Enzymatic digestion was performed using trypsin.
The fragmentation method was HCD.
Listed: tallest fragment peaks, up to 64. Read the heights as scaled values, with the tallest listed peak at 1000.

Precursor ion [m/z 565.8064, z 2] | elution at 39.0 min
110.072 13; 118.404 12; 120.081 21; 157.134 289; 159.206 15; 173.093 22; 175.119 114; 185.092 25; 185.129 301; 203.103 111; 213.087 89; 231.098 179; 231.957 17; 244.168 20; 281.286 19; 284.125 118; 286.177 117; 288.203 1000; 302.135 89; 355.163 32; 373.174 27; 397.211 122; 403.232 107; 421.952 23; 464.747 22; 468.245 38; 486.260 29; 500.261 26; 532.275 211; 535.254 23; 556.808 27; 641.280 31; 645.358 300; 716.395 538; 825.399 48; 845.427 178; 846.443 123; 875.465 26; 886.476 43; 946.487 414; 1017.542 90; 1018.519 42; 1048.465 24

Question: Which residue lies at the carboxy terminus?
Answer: Arginine, written R.

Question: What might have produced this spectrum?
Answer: {"IATEALEN(deam)IR": "near certain"}

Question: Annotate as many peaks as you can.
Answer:
y2+: 288.203
y6+: 716.395
y8+: 946.487
b2+: 185.129
y5+: 645.358
a2+: 157.134
y4+: 532.275
TE internal: 231.098
b4-H2O+: 397.211
ATE-H2O internal: 284.125
b3+: 286.177
y1+: 175.119
TE-CO internal: 203.103
y3+: 403.232
TE-H2O internal: 213.087
ATE internal: 302.135
b8-H2O+: 825.399
b5-H2O+: 468.245
b5+: 486.260
ATEA internal: 373.174
y9-H2O++: 500.261
AT internal: 173.093

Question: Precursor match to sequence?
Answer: Calculated m/z 565.8062 implies an error of +0.3 ppm.

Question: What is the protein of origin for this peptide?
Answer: ATP-binding cassette sub-family B member 5 (ABCB5, Q2M3G0), residues 876 to 885 (shared; other genes: 1).